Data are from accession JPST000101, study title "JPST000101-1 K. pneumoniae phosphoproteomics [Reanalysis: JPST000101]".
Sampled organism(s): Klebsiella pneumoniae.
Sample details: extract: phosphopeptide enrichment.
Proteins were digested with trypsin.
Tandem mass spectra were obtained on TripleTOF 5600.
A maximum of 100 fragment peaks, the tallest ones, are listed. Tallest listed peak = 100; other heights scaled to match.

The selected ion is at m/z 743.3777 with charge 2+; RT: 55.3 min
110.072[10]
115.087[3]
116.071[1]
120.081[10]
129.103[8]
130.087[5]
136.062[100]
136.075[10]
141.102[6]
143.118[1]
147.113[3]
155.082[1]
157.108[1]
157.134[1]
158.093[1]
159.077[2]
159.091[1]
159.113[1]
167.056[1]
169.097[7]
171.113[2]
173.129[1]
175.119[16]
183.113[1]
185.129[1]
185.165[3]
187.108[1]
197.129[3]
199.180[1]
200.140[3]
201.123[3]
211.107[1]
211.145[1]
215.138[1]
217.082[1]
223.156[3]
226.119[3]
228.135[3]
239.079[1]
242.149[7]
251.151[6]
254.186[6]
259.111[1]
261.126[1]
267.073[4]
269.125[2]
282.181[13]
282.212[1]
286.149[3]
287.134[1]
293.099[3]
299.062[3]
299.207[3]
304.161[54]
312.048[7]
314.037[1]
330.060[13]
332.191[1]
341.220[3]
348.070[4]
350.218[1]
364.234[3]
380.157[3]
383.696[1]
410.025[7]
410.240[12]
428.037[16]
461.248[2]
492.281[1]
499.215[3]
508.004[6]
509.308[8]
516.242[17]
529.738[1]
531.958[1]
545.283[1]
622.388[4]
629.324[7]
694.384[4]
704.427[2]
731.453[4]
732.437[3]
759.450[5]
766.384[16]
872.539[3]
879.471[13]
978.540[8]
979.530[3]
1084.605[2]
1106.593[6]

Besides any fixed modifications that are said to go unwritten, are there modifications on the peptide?
Yes; phosphorylation on S1.

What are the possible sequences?
S[Phospho]VLQVLHIPDER 99%

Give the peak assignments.
110.072 → imm. H
157.108 → y1-H2O
158.093 → y1-NH3
169.097 → b2-H3PO4
175.119 → y1
200.140 → internal QV-CO
211.145 → internal IP
223.156 → internal LH-CO
228.135 → internal QV
239.079 → a2
242.149 → internal LQ
251.151 → internal LH
267.073 → b2
282.181 → b3-H3PO4
286.149 → y2-H2O
287.134 → y2-NH3
304.161 → y2
341.220 → internal VLQ
350.218 → internal VLH
364.234 → internal LHI
380.157 → b3
383.696 → y6^2
410.240 → b4-H3PO4
499.215 → y4-NH3
509.308 → b5-H3PO4
516.242 → y4
545.283 → y9-NH3^2
622.388 → b6-H3PO4
629.324 → y5
694.384 → precursor-H3PO4^2
759.450 → b7-H3PO4
766.384 → y6
872.539 → b8-H3PO4
879.471 → y7
978.540 → y8
1084.605 → b10-H3PO4
1106.593 → y9

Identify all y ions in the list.
y1, y2, y4, y5, y6, y7, y8 and y9.

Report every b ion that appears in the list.
b2 and b3.

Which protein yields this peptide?
Peptide deformylase (A0A8A5TQB8), residues 2 to 13; it is shared, with other genes numbering 2.